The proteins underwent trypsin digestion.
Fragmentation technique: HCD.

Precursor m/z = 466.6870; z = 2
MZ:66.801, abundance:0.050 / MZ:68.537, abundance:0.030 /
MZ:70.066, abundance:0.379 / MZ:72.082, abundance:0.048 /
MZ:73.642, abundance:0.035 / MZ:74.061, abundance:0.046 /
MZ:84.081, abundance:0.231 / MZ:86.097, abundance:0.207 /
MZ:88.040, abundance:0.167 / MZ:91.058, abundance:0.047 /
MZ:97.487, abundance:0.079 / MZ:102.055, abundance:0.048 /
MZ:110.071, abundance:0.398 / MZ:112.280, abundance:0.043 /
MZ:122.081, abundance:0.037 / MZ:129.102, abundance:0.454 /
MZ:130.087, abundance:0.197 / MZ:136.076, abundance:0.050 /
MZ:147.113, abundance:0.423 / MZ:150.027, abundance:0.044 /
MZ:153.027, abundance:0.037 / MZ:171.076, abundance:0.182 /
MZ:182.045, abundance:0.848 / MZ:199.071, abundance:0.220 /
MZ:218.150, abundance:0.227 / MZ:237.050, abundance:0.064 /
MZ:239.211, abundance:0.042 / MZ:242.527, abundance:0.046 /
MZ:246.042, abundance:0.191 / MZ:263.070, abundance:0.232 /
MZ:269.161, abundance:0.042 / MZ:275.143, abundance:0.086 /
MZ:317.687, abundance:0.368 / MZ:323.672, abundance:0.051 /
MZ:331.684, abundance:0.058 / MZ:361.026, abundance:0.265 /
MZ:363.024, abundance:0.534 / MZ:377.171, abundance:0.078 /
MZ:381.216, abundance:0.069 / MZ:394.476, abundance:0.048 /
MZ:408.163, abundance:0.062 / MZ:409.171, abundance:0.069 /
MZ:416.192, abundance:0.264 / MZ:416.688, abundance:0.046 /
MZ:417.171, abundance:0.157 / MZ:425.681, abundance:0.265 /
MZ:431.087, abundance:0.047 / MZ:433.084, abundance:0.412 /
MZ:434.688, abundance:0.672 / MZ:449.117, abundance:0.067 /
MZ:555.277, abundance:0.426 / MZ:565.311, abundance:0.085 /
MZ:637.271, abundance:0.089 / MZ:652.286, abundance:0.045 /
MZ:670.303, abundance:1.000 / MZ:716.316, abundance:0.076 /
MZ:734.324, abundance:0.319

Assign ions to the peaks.
147.11 (y1 +K), 218.15 (y2 +A), 381.22 (y3 +Y), 555.28 (y5 +SS), 670.30 (y6 +D), 409.17 (y7++ +M(+15.99)), 263.07 (b2 +DM(+15.99)), 129.10 (y1-H2O), 130.09 (y1-NH3), 377.17 (y7-CH4SO++), 199.07 (b2-CH4SO), 88.04 (a1), 434.69 (p-CH4SO++), 84.08 (immonium K-NH3), 136.08 (immonium Y)

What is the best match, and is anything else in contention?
{"DM(+15.99)DSSYAK": "99%"}

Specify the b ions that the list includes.
b2.

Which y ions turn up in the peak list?
y1, y2, y3, y5, y6 and y7.